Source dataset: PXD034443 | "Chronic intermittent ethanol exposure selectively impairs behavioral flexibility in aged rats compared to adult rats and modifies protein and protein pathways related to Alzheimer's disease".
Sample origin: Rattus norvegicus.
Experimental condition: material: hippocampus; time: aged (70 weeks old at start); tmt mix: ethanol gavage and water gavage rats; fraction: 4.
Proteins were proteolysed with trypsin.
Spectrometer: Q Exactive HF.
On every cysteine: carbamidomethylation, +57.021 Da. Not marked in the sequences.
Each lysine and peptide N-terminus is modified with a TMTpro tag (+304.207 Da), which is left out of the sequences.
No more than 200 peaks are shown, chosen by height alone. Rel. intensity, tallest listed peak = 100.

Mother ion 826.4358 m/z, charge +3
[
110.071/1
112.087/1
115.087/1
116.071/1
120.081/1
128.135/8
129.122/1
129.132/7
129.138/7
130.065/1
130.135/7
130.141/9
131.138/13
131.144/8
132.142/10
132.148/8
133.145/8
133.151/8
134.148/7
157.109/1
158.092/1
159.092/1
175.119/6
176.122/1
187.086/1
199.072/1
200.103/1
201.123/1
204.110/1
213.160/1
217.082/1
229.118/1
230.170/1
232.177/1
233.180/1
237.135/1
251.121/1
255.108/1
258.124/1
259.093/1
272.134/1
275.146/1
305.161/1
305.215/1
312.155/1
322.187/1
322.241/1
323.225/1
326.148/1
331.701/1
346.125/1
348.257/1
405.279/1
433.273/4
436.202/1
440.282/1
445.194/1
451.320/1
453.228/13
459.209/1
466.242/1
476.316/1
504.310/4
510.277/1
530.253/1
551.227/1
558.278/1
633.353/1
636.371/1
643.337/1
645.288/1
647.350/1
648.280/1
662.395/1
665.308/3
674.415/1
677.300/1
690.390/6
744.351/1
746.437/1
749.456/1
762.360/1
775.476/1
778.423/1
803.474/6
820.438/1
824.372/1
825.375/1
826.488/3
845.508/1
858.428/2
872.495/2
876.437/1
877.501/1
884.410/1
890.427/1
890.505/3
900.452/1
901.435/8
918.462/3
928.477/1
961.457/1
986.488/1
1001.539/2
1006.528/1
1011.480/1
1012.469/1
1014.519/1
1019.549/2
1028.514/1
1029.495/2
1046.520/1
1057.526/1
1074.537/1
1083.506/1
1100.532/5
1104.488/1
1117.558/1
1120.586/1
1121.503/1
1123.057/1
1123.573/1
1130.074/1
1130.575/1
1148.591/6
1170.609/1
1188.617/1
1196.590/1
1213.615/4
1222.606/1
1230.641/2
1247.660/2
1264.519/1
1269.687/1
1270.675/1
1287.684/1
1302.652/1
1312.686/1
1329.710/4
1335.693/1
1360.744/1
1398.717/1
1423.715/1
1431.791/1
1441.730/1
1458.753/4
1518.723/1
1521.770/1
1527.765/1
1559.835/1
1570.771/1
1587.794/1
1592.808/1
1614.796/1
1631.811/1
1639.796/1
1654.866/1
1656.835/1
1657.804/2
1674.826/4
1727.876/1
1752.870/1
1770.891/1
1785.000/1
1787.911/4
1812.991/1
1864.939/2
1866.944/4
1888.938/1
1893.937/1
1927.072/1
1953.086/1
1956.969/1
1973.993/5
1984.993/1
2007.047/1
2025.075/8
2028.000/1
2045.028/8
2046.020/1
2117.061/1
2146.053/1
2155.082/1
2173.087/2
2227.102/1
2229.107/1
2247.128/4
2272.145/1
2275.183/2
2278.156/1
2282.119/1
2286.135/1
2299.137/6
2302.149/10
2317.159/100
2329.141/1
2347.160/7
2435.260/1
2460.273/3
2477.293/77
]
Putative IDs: {"QAWLSEEVLAQPRPDMFR": "near certain"}
Mass error: -0.1 ppm; Backbone bonds with an ion: 15 of 17; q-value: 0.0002; Source protein: Regulator of G-protein signaling 14 (Rgs14, O08773); Protein's organism: Rattus norvegicus; Neutral mass: 2476.286 Da
Marked peaks: 2477.293 is p; 131.138 is tag reporter; 453.228 is y3; 132.142 is tag reporter; 130.141 is tag reporter; 2045.028 is y17; 2025.075 is b15; 132.148 is tag reporter; 128.135 is tag reporter; 901.435 is y7-NH3; 133.151 is tag reporter; 133.145 is tag reporter; 131.144 is tag reporter; 129.138 is tag reporter; 129.132 is tag reporter; 130.135 is tag reporter; 134.148 is tag reporter; 803.474 is b4; 1148.591 is b7; 690.390 is b3; 175.119 is y1; 1973.993 is y16; 1100.532 is y9-NH3; 433.273 is b1; 1787.911 is y15; 1329.710 is y11; 1674.826 is y14; 504.310 is b2; 1458.753 is y12; 1213.615 is y10-NH3; 665.308 is y5; 918.462 is y7; 890.505 is b5; 1657.804 is y14-NH3; 1247.660 is b8; 1029.495 is y8-NH3; 1019.549 is b6; 872.495 is b5-H2O; 1230.641 is y10; 1001.539 is b6-H2O; 1770.891 is y15-NH3; 1117.558 is y9; 1312.686 is y11-NH3; 1130.575 is b7-H2O; 1587.794 is y13; 159.092 is W immonium; 346.125 is internal SEE; 662.395 is a3; 1441.730 is y12-NH3; 305.215 is tag ion; 1360.744 is b9; 1046.520 is y8; 322.187 is y2; 1570.771 is y13-NH3; 120.081 is F immonium; 405.279 is a1; 1812.991 is b13; 1956.969 is y16-NH3; 112.087 is R-NH3 immonium; 476.316 is a2; 2028.000 is y17-NH3; 158.092 is y1-NH3; 648.280 is y5-NH3; 1431.791 is b10; 459.209 is internal LSEE; 744.351 is internal PRPDMF; 2007.047 is b15-H2O; 820.438 is p-H2O(3+); 445.194 is internal SEEV; 305.161 is y2-NH3; 551.227 is y4-NH3; 176.122 is y1 13C; 1559.835 is b11; 436.202 is y3-NH3; 775.476 is a4; 1028.514 is y8-H2O; 466.242 is internal PRPD; 157.109 is y1-H2O; 1785.000 is a13; 2046.020 is y17 13C; 900.452 is y7-H2O